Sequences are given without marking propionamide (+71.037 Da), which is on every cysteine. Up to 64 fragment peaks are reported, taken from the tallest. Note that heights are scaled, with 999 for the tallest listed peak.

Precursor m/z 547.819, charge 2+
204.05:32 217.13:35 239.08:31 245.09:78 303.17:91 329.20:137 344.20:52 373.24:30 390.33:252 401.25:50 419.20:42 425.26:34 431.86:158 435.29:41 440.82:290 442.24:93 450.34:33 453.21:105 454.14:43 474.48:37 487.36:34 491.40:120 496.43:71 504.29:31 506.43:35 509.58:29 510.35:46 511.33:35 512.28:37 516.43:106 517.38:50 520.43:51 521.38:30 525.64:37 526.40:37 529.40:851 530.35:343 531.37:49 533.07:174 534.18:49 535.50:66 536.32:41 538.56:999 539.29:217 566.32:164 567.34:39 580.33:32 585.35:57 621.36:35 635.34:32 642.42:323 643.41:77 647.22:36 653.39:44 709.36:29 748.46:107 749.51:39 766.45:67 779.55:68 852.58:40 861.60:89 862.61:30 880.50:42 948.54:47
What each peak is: 329.20 -> y3; 390.33 -> y7++; 431.86 -> y8-H2O++; 435.29 -> b4-H2O; 440.82 -> y8++; 442.24 -> y4; 453.21 -> b4; 454.14 -> b4 isotope; 491.40 -> y9++; 512.28 -> y5-NH3; 529.40 -> y5; 530.35 -> y5 isotope; 538.56 -> precursor-H2O++; 566.32 -> b5; 567.34 -> b5 isotope; 635.34 -> b6-H2O; 642.42 -> y6; 643.41 -> y6 isotope; 653.39 -> b6; 748.46 -> b7-H2O; 749.51 -> b7-H2O isotope; 766.45 -> b7; 779.55 -> y7; 880.50 -> y8
ID: LTTHISLPGR (confident)
Theoretical neutral mass: 1093.6244 Da
Intensity explained: 68%
Cleavages seen: 7 of 9
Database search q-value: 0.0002
Precursor neutral mass: 1093.623 Da

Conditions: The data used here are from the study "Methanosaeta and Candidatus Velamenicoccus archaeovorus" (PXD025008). Sample conditions: run type: fraction series; organism: Methanosaeta and Candidatus Velamenicoccus archaeovorus (enrichment culture); material: cells; medium: methanogenic medium with limonene as carbon source; extract: 10 000 S pellet (10kS cells); fraction: gel slice 02. Cleavage enzyme: trypsin. Instrument used: LTQ Orbitrap Velos. Fragmentation used: CID. Low-resolution MS/MS; allow 0.5 m/z on fragment masses.